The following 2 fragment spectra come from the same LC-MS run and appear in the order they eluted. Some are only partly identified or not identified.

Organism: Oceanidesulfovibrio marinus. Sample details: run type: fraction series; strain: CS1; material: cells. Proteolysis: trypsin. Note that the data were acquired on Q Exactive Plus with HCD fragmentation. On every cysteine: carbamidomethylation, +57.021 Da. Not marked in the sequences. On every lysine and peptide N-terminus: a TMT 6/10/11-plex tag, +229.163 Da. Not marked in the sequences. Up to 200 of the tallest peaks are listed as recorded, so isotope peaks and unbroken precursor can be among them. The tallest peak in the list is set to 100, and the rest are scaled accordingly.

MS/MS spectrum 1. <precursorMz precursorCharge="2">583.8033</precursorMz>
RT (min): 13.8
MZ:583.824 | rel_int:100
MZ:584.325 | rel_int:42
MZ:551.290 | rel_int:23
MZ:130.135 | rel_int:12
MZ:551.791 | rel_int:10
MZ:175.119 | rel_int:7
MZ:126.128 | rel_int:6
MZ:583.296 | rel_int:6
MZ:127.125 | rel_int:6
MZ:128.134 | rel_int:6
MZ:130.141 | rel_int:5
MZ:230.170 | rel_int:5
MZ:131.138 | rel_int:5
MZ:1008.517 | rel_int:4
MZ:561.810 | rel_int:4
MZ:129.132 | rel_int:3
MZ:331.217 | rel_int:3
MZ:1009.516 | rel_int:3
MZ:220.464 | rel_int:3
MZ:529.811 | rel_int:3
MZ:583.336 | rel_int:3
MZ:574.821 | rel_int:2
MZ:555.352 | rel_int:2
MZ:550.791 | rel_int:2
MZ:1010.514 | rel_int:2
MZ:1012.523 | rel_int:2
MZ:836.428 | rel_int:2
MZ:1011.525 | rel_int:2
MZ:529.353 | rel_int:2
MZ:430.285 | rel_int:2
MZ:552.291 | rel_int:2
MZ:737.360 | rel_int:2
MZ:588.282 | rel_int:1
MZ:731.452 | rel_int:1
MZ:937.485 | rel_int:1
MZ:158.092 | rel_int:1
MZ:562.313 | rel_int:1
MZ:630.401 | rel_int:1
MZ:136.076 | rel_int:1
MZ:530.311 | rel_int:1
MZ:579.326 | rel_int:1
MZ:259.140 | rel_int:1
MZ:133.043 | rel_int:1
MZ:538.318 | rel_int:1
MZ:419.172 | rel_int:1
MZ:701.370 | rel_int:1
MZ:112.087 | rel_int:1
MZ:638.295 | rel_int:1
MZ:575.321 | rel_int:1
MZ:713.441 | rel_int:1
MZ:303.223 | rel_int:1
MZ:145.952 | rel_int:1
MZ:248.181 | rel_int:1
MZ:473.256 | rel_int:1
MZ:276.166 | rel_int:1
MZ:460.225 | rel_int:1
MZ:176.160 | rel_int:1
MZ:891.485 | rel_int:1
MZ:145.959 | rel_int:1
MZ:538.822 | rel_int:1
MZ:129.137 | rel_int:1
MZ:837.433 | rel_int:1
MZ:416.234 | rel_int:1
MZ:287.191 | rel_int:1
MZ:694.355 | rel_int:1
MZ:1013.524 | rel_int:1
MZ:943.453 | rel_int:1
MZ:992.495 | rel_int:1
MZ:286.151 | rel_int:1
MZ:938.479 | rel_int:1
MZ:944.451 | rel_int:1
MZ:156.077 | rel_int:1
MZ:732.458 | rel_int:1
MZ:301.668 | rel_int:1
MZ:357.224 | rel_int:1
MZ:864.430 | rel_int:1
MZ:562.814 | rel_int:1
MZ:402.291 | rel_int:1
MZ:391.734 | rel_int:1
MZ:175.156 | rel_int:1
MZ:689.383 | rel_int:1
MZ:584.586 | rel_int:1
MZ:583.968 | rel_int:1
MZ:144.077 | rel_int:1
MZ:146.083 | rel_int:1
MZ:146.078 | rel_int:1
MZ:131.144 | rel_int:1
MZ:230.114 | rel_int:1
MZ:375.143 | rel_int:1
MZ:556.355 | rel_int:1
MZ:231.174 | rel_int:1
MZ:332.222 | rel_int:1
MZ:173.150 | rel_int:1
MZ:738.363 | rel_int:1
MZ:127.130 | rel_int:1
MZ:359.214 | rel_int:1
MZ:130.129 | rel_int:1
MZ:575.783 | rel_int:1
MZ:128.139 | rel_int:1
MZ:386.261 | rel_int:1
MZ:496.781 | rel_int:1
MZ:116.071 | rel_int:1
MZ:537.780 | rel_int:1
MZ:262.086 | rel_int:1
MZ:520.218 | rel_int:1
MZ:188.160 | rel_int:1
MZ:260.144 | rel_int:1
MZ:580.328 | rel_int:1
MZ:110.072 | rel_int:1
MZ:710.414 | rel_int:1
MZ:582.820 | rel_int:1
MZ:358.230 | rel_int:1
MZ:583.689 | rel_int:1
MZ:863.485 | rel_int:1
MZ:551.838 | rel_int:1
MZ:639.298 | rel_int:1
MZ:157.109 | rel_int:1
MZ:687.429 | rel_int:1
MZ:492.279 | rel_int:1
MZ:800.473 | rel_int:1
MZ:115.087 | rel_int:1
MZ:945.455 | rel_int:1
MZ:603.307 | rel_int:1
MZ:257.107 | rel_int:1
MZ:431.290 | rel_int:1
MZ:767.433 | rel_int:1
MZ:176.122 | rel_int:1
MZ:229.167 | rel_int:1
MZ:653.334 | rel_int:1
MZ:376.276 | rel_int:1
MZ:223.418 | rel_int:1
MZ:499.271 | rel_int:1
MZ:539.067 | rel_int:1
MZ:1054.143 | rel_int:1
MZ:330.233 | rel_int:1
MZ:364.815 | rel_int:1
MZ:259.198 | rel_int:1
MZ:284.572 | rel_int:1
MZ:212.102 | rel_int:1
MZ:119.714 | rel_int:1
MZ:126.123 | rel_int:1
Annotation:
175.119	y(1)
579.326	y(4)
694.355	y(5)
359.214	b(1)
473.256	b(2)
588.282	b(3)
701.370	b(4)
864.430	b(5)
992.495	b(6)
157.109	y(1)-18
158.092	y(1)-17
286.151	y(2)-17
331.217	a(1)
112.087	imm. R-17
136.076	imm. Y
230.170	intact tag
126.123	tag reporter
126.128	tag reporter
127.125	tag reporter
127.130	tag reporter
128.134	tag reporter
128.139	tag reporter
129.132	tag reporter
129.137	tag reporter
130.129	tag reporter
130.135	tag reporter
130.141	tag reporter
131.138	tag reporter
131.144	tag reporter
176.122	y(1) M+1
231.174	intact tag M+1
332.222	a(1) M+1
580.328	y(4) M+1
Rank 1: Q[Deamidated]NDLYQR (more likely than not) or QN[Deamidated]DLYQR (less likely)
Taxon: Oceanidesulfovibrio marinus
Measured neutral mass: 1165.592 Da

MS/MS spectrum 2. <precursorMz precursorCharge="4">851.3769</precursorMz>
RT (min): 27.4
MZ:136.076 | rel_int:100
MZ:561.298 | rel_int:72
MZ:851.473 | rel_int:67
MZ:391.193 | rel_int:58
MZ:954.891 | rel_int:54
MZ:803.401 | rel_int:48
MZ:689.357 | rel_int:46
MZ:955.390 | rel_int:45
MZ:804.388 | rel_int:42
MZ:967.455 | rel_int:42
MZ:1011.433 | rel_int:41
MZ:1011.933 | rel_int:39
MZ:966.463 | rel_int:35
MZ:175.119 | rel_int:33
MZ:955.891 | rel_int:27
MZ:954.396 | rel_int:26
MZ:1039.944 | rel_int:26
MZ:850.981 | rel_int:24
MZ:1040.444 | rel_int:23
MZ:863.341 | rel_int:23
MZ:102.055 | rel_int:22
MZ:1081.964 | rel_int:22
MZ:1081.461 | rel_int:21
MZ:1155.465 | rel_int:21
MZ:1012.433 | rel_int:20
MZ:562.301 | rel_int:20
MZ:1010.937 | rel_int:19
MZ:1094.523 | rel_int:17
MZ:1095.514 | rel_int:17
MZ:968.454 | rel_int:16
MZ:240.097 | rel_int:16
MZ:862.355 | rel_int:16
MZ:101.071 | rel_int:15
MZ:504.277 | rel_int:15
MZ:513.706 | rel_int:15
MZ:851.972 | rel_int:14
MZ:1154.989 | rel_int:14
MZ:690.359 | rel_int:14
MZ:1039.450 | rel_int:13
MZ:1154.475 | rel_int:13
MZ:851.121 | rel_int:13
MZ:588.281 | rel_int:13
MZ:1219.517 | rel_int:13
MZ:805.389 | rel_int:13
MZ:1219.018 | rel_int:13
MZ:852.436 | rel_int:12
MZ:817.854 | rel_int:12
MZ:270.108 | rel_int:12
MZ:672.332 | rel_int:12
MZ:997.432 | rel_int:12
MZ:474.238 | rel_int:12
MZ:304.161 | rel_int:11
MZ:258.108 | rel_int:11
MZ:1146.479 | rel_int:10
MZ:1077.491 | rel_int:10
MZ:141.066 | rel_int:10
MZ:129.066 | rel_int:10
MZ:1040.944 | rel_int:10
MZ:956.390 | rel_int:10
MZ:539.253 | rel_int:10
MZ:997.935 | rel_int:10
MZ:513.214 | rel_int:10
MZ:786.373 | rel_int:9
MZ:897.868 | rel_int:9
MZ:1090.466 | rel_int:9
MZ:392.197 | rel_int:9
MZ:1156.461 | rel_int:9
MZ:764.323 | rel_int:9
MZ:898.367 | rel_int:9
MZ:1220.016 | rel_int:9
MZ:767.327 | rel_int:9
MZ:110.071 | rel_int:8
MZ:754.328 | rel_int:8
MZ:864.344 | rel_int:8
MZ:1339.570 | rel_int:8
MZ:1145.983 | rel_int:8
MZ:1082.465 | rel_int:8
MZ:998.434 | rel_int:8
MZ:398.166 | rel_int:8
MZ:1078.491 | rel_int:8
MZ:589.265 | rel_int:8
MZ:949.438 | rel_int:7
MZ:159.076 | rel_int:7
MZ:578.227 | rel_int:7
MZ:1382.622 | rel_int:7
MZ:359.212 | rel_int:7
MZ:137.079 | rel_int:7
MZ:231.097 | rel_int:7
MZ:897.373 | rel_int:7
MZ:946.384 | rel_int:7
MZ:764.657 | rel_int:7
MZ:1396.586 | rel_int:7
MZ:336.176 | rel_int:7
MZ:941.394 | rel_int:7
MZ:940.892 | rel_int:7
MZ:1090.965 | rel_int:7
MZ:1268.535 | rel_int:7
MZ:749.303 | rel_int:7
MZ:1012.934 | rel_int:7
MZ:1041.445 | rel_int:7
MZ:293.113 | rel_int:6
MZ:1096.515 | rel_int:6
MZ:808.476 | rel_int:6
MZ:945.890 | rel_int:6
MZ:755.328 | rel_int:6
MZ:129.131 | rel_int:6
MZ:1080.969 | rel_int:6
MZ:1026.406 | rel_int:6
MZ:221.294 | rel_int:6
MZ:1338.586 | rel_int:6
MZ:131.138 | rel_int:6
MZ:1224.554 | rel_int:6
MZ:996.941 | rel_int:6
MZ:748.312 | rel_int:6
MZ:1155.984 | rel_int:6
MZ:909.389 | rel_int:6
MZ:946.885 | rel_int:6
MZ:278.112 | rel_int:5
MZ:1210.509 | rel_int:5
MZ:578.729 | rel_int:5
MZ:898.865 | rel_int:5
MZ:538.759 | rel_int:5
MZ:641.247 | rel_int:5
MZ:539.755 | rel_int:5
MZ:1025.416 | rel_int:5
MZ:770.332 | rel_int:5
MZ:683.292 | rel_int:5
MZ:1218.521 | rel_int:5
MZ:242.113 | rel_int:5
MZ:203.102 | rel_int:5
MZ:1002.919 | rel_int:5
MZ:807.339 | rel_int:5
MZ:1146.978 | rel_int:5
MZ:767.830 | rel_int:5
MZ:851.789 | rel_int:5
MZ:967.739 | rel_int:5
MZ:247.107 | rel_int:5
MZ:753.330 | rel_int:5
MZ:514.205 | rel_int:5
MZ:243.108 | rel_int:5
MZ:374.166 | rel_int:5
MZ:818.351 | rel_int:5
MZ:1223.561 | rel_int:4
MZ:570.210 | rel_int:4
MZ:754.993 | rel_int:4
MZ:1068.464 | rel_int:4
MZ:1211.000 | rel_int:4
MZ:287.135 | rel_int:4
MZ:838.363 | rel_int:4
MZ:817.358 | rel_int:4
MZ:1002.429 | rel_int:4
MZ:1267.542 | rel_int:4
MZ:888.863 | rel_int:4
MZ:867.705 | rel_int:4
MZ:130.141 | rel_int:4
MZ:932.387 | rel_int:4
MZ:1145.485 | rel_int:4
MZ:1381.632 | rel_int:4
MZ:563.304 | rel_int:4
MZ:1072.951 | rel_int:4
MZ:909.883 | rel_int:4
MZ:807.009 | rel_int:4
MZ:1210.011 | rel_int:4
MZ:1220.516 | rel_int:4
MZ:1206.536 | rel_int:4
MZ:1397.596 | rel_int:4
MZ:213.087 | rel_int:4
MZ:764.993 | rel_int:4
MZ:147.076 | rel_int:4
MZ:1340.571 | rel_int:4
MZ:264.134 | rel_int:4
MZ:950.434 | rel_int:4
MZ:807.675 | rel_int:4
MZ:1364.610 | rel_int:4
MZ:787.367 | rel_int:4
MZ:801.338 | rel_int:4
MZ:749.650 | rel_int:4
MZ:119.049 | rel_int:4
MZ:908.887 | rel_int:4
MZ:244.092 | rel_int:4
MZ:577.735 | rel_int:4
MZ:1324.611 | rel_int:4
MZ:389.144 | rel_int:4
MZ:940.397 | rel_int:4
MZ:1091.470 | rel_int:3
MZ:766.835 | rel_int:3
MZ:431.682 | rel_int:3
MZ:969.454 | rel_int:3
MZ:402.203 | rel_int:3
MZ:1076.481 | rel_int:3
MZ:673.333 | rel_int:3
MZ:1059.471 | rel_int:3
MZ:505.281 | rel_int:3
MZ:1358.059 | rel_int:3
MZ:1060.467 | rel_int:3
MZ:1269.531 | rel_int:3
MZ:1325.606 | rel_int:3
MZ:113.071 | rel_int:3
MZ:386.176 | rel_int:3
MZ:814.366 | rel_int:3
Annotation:
175.119	y(1)
304.161	y(2)
391.193	y(3)
504.277	y(4)
561.298	y(5)
689.357	y(6)
803.401	y(7)
402.203	y(7)^2
966.463	y(8)
1094.523	y(9)
1223.561	y(10)
1324.611	y(11)
1381.632	y(12)
359.212	b(1)
588.281	b(3)
748.312	b(4)
863.341	b(5)
1026.406	b(6)
1268.535	b(8)
1339.570	b(9)
1396.586	b(10)
767.327	b(11)^2
817.854	b(12)^2
897.868	b(13)^2
954.891	b(14)^2
1011.433	b(15)^2
1039.944	b(16)^2
1090.466	b(17)^2
1219.018	b(19)^2
287.135	y(2)-17
374.166	y(3)-17
672.332	y(6)-17
336.176	y(6)-18^2
786.373	y(7)-17
949.438	y(8)-17
1077.491	y(9)-17
538.759	y(9)-18^2
539.253	y(9)-17^2
1206.536	y(10)-17
1364.610	y(12)-17
1059.471	y(19)-17^2
888.863	b(13)-18^2
945.890	b(14)-18^2
1002.429	b(15)-18^2
1081.461	b(17)-18^2
1145.983	b(18)-18^2
1210.011	b(19)-18^2
129.066	internal-AG
141.066	internal-GT-18
159.076	internal-GT
203.102	internal-TE-28
213.087	internal-TE-18
231.097	internal-TE
240.097	internal-EQ-18
243.108	internal-NQ
258.108	internal-EQ
278.112	internal-YN
293.113	internal-YE
101.071	imm. Q
102.055	imm. E
110.071	imm. H
136.076	imm. Y
129.131	tag reporter
130.141	tag reporter
131.138	tag reporter
137.079	imm. Y M+1
392.197	y(3) M+1
505.281	y(4) M+1
539.755	y(9)-17^2 M+1
562.301	y(5) M+1
563.304	y(5) M+2
673.333	y(6)-17 M+1
690.359	y(6) M+1
767.830	b(11)^2 M+1
818.351	b(12)^2 M+1
864.344	b(5) M+1
898.367	b(13)^2 M+1
898.865	b(13)^2 M+2
946.384	b(14)-18^2 M+1
946.885	b(14)-18^2 M+2
950.434	y(8)-17 M+1
955.390	b(14)^2 M+1
955.891	b(14)^2 M+2
956.390	b(14)^2 M+3
1011.933	b(15)^2 M+1
1012.433	b(15)^2 M+2
1012.934	b(15)^2 M+3
1040.444	b(16)^2 M+1
1040.944	b(16)^2 M+2
1041.445	b(16)^2 M+3
1078.491	y(9)-17 M+1
1081.964	b(17)-18^2 M+1
1082.465	b(17)-18^2 M+2
1090.965	b(17)^2 M+1
1091.470	b(17)^2 M+2
1146.479	b(18)-18^2 M+1
1146.978	b(18)-18^2 M+2
1210.509	b(19)-18^2 M+1
1219.517	b(19)^2 M+1
1220.016	b(19)^2 M+2
1220.516	b(19)^2 M+3
1269.531	b(8) M+1
1325.606	y(11) M+1
1340.571	b(9) M+1
1397.596	b(10) M+1
Rank 1: ENDCN[Deamidated]YELAGHTCNIGTEQYNQGLSER (about even) or EN[Deamidated]DCNYELAGHTCNIGTEQYNQGLSER (about even)
Taxon: Oceanidesulfovibrio marinus
Measured neutral mass: 3401.478 Da